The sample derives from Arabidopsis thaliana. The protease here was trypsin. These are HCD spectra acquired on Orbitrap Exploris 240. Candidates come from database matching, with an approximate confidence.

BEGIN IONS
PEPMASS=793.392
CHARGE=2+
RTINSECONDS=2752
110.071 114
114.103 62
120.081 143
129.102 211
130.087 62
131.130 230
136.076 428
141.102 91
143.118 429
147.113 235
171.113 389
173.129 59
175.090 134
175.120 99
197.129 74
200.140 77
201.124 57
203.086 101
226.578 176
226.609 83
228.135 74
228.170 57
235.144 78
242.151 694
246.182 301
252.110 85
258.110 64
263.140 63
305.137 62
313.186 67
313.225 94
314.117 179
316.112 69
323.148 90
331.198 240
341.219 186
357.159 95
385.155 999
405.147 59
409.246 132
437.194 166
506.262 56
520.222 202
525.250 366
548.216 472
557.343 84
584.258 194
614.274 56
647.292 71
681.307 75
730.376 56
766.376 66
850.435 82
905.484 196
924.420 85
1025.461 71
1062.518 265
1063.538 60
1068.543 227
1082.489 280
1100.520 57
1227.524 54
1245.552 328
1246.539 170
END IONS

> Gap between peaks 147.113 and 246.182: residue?
A residue mass of 99.068, that of valine (V), matches the observed gap of 99.069.

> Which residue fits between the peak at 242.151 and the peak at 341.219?
Between the peaks lies a gap of 99.068, matching valine (V), for which the residue mass is 99.068.

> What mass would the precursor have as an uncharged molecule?
The expression (m/z − 1.00728) × 2 evaluates to 1584.769 Da.

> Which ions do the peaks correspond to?
129.102 y1-18; 130.087 y1-17; 136.076 Y immonium; 143.118 a2; 147.113 y1; 171.113 b2; 228.170 y2-18; 242.151 b3; 246.182 y2; 313.225 a4; 341.219 b4; 506.262 y4; 614.274 y11-18(2+); 924.420 y8; 1025.461 y9; 1082.489 y10; 1245.552 y11

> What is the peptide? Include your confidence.
1) AVAVYGTSAMQ[Deamidated]EMVK (very likely, 95%)